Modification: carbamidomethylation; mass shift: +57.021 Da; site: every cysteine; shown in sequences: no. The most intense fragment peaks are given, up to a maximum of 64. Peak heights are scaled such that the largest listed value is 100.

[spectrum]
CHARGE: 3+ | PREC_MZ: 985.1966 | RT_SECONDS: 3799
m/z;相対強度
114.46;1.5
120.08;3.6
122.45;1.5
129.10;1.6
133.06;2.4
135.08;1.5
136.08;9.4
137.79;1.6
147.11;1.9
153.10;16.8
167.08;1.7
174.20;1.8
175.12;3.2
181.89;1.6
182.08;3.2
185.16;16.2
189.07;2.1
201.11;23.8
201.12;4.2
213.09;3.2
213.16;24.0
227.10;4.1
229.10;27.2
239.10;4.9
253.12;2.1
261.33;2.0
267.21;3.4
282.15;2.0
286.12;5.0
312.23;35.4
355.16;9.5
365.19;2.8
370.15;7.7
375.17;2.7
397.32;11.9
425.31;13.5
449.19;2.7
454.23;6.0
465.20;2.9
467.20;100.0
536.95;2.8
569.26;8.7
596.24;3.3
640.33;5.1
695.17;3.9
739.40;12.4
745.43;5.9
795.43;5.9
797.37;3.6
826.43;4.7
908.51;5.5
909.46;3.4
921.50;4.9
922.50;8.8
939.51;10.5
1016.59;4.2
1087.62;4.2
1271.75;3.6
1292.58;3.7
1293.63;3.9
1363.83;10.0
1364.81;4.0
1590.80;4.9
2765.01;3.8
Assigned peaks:
y4+	467.20
b3+	312.23
int. PM	229.10
b2+	213.16
int. PM-CO	201.11
a2+	185.16
b4+	425.31
a4+	397.32
b13+	1363.83
int. PEQ	355.16
immonium Y	136.08
int. PEQVD	569.26
y3+	370.15
int. PEQV	454.23
int. PGKVEE	640.33
int. PMG	286.12
y2+	239.10
y14+	1590.80
int. SL	201.12
int. PE	227.10
y5+	596.24
y1+	182.08
int. MG	189.07
Match: IVVIPGKVEEVSLPEQVDIIISEPMGY
Confidence: high
Molecular formula: C135H221N29O42S
Explained intensity: 67%
Cleavages seen: 9 of 26
Source protein: Histone-arginine methyltransferase CARM1 (CARM1, Q86X55)
Location: 235-261
Protein's organism: Homo sapiens
Residues the ladder does not order: I1-V2, P5-L13, P14-S22

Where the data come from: The sample was taken from Homo sapiens. These are HCD spectra.